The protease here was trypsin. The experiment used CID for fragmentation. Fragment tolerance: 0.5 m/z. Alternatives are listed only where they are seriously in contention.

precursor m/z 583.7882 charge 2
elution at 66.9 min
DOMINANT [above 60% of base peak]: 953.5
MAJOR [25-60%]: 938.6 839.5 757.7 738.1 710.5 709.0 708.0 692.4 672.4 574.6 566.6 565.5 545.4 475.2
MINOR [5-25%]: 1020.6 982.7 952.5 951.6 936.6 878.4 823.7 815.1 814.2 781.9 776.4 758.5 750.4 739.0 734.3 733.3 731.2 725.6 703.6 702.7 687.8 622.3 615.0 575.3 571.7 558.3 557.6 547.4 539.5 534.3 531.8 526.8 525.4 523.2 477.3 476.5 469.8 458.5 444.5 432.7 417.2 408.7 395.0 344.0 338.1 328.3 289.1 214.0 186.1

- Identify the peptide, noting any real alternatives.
  #1 NVNFFQQNR: firm

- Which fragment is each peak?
    186.1 a2
  214.0 b2
  289.1 y2
  328.3 b3
  417.2 y3
  475.2 b4
  477.3 y7^2
  526.8 y8^2
  545.4 y4
  574.6 parent-H2O^2
  622.3 b5
  692.4 y5
  733.3 b6-NH3
  750.4 b6
  839.5 y6
  878.4 b7
  953.5 y7